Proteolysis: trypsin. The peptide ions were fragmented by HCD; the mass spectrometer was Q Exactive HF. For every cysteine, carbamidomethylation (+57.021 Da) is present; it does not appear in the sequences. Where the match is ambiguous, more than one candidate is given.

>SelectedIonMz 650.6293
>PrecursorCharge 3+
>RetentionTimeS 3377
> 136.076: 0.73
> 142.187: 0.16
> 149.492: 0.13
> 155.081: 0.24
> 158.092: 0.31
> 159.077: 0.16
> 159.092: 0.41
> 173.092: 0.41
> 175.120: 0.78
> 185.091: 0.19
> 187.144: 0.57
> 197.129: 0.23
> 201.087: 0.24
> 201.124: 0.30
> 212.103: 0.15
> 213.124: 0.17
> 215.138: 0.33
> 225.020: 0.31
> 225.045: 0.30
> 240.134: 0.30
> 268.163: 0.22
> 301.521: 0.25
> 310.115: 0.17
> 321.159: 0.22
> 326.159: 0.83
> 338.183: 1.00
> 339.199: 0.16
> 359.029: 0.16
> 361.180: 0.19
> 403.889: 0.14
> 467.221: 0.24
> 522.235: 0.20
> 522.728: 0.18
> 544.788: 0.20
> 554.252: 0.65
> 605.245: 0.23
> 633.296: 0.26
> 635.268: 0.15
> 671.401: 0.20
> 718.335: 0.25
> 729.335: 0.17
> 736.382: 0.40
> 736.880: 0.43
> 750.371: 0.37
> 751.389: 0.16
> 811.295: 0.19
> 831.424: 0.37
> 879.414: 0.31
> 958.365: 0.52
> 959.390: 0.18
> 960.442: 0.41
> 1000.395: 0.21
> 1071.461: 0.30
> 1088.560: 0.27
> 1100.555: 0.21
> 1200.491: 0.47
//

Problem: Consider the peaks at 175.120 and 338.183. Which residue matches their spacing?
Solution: A difference of 163.063 is observed; it matches tyrosine (Y), residue mass 163.063.

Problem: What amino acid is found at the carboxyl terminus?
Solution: The residue is arginine (R).

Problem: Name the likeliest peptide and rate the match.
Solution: AEN(+0.98)GHWDFLEVPSEYR [probable, 90%]

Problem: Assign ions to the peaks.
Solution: 136.076 = imm Y, 158.092 = y1-NH3, 159.092 = imm W, 173.092 = a2, 175.120 = y1, 185.091 = int PS, 197.129 = int VP, 201.087 = b2, 310.115 = int N(+0.98)GH, 321.159 = y2-NH3, 326.159 = y5(2+), 338.183 = y2, 467.221 = y3, 554.252 = y4, 633.296 = y5-H2O, 750.371 = y6, 811.295 = b7, 879.414 = y7, 958.365 = b8, 1071.461 = b9, 1200.491 = b10

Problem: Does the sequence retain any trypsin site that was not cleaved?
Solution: It has none.

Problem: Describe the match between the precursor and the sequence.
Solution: We calculate m/z 650.6270, so the error is +3.5 ppm.